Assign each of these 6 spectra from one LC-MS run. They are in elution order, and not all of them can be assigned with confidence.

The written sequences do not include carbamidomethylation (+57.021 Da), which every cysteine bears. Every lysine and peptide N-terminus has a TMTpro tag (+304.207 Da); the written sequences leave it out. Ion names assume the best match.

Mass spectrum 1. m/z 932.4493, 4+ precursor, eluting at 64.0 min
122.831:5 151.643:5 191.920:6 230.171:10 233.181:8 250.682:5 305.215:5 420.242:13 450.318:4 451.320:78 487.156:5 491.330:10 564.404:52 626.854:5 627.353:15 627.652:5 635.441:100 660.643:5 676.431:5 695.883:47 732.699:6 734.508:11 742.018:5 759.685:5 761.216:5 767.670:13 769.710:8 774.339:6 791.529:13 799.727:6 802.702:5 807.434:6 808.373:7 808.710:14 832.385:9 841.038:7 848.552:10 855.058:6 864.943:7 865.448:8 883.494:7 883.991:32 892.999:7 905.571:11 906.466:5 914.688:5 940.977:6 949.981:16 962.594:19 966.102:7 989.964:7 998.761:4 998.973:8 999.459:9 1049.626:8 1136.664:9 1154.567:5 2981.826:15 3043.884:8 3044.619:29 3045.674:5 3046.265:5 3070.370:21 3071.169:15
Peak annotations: 305.215 is whole tag, 420.242 is b1, 451.320 is y1, 564.404 is y2, 635.441 is y3, 695.883 is y13-NH3++, 734.508 is y4, 791.529 is y5, 848.552 is y6, 905.571 is y7, 962.594 is y8, 1049.626 is y9, 1136.664 is y10
First choice: N[Deamidated]NT[Phospho]AKNHPGS[Phospho]DTSPEAEASSGGGGVALK [65%]; or NNTAKNHPGS[Phospho]DTS[Phospho]PEAEASSGGGGVALK isolated at M+1 [10%]
Neutral mass: 3725.768 Da

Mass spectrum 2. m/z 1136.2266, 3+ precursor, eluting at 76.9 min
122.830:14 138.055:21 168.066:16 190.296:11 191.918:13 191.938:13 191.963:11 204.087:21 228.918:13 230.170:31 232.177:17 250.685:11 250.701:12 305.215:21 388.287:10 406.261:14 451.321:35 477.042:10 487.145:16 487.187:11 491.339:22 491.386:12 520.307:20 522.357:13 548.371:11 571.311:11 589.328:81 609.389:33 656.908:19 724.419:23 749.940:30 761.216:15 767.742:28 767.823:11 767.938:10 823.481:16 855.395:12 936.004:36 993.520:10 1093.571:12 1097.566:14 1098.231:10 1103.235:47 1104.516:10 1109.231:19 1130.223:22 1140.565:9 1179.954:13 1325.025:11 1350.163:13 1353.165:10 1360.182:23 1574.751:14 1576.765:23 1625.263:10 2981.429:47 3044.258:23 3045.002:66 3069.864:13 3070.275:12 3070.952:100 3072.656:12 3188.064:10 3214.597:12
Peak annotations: 305.215 is whole tag, 406.261 is b1, 451.321 is y1, 520.307 is b2, 522.357 is y2, 589.328 is b3-H3PO4, 609.389 is y3, 656.908 is y7++, 724.419 is y4, 749.940 is y9++, 823.481 is y5, 855.395 is b5, 936.004 is y13++, 993.520 is y14++, 1093.571 is y16++, 1103.235 is precursor-H3PO4+++, 1130.223 is precursor-NH3+++, 1350.163 is b21-H3PO4++, 1360.182 is y21++
First choice: TNS[Phospho]PAYSDISDAGEDGEGKVDSAK isolated at M+1 [99%]
Calculated mass: 3404.6442 Da | Bond coverage: 14 of 23 | Neutral mass: 3405.658 Da (M+1 peak)

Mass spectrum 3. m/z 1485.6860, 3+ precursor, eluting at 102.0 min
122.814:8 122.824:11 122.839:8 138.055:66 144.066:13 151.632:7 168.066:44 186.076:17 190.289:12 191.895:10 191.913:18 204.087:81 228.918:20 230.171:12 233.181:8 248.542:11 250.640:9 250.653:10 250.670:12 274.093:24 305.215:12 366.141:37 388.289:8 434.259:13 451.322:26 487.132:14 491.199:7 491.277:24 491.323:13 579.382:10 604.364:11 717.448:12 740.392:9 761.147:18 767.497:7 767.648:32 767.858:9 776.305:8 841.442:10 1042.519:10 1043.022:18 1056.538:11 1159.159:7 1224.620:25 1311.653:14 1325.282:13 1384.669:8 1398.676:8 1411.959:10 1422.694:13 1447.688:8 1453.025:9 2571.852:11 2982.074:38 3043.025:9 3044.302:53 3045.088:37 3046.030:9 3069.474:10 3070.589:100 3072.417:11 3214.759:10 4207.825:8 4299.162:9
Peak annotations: 305.215 is whole tag, 434.259 is b1, 451.322 is y1, 491.277 is b2, 579.382 is y3, 604.364 is b3, 717.448 is b4, 1042.519 is b13-H3PO4++, 1043.022 is b13-H3PO4++ 13C, 1056.538 is y7, 1224.620 is y9, 1311.653 is y10, 1398.676 is y11
First choice: EGILADCEKET[Phospho]CSPVSEGEEFSSPATN[Deamidated]TCGAK isolated at M+1 [90%]
Calculated mass: 4453.0470 Da | Bond coverage: 10 of 31 | Protein: Solute carrier family 7 member 14 (Slc7a14, Q8BXR1) | Neutral mass: 4454.036 Da (M+1 peak)

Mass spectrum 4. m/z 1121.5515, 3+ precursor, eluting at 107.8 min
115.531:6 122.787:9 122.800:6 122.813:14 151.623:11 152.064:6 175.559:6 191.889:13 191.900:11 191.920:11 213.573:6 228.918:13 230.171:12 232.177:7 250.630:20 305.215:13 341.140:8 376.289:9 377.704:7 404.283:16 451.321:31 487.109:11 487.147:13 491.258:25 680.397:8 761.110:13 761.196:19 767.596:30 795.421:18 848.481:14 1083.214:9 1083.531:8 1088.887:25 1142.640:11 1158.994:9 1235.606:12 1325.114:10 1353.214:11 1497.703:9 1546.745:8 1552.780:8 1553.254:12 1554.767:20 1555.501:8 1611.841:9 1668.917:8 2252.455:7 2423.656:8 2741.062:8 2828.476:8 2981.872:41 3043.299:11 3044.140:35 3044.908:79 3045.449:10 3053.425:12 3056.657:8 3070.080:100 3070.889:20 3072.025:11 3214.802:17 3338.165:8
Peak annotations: 305.215 is whole tag, 376.289 is a1, 404.283 is b1, 451.321 is y1, 680.397 is b3, 795.421 is b4, 848.481 is y5, 1235.606 is y8, 1497.703 is y10
First choice: VFEDNS[Phospho]NEKLFDEEEGPNEK isolated at M+1 [75%]; or VFEDNS[Phospho]N[Deamidated]EKLFDEEEGPNEK [10%]; or VFEDN[Deamidated]S[Phospho]NEKLFDEEEGPNEK [5%]
Protein: 17S U2 SnRNP complex component HTATSF1 (Htatsf1, Q8BGC0) | Neutral mass: 3361.633 Da (M+1 peak)

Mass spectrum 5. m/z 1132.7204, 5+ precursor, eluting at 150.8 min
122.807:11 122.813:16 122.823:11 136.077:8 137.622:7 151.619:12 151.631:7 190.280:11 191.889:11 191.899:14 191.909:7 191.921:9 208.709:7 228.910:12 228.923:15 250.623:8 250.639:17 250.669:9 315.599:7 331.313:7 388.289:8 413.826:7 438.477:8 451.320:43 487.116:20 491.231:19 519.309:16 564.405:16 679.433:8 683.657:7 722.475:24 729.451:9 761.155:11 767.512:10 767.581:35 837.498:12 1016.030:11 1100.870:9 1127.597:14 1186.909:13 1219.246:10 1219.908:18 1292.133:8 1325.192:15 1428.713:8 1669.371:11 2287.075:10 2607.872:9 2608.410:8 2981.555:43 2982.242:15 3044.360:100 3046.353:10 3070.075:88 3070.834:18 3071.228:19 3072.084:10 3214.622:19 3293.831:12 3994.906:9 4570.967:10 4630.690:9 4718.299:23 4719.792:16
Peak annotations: 136.077 is imm Y, 451.320 is y1, 519.309 is b2, 564.405 is y2, 722.475 is y4, 729.451 is b4, 837.498 is y5, 1127.597 is b8
First choice: DVPLGPEDPKEEDGS[Phospho]FDYS[Phospho]DEDNKPLQGS[Phospho]QTS[Phospho]LDGTIK [10%]; or DVPLGPEDPKEEDGS[Phospho]FDYS[Phospho]DEDNKPLQGSQT[Phospho]S[Phospho]LDGTIK [5%]; or DVPLGPEDPKEEDGS[Phospho]FDYSDEDNKPLQGS[Phospho]QT[Phospho]S[Phospho]LDGTIK [5%]; or DVPLGPEDPKEEDGSFDYS[Phospho]DEDNKPLQGS[Phospho]QT[Phospho]S[Phospho]LDGTIK [5%]
Neutral mass: 5658.566 Da

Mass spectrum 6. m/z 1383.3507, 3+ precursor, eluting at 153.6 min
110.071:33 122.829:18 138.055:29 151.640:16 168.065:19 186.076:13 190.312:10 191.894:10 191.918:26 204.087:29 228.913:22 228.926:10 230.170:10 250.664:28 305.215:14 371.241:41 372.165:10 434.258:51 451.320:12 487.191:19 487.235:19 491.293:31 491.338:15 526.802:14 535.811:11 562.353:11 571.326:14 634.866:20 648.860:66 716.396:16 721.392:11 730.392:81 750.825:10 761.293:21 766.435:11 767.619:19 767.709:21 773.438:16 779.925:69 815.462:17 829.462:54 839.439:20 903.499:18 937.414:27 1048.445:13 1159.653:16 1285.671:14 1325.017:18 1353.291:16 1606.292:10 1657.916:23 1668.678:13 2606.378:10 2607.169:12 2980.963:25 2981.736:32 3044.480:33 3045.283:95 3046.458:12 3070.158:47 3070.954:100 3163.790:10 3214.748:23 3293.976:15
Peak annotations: 110.071 is imm H, 305.215 is whole tag, 371.241 is y3, 372.165 is int AHY, 434.258 is b1, 648.860 is b9++, 721.392 is b10-H2O++, 730.392 is b10++, 773.438 is b4, 779.925 is b11++, 829.462 is b12++, 839.439 is y8-H3PO4, 937.414 is y8, 1048.445 is y9-NH3, 1159.653 is b8, 1657.916 is b12
First choice: EPLELTTAHYVVFPS[Phospho]GSLEETVQAVQPSSQS[Phospho]PVR isolated at M+1 [25%]; or EPLELTTAHYVVFPSGS[Phospho]LEETVQAVQPSSQS[Phospho]PVR isolated at M+1 [20%]; or EPLELTTAHYVVFPSGSLEET[Phospho]VQAVQPSSQS[Phospho]PVR isolated at M+1 [20%]; or EPLELTTAHYVVFPS[Phospho]GSLEETVQAVQPSS[Phospho]QSPVR isolated at M+1 [5%]
Neutral mass: 4147.030 Da (M+1 peak)

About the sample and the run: Sampled organism(s): Mus musculus. Experimental condition: material: whole brain; time: postnatal day 21; extract: phosphopeptide immunoaffinity enrichment. Cleavage enzyme: trypsin. MS/MS on Orbitrap Fusion, fragmentation by HCD.